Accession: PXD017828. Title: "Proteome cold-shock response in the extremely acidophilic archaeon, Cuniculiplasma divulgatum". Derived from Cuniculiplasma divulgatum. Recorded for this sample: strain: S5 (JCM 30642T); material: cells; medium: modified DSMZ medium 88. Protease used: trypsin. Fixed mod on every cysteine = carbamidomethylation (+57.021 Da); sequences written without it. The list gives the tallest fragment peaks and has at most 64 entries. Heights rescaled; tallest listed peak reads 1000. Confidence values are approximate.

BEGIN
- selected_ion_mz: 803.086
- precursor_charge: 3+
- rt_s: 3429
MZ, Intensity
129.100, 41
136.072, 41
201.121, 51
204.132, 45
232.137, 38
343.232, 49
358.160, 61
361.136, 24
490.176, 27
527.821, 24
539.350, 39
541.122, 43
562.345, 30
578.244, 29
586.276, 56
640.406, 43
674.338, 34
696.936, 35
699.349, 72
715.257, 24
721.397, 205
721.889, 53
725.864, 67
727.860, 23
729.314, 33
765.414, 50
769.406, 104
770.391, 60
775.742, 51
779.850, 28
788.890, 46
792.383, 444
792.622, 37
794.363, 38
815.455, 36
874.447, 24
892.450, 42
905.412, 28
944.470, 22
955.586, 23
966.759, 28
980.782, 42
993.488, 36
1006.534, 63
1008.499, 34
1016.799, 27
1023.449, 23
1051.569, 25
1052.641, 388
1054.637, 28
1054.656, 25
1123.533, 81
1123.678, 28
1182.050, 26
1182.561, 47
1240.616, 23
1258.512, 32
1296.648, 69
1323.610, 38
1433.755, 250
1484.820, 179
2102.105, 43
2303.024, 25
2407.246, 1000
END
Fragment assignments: 765.414 y(12)²⁺
Interpretation: EDYMILLAMFIRDRIEHNK (speculative)
Neutral mass: 2406.236 Da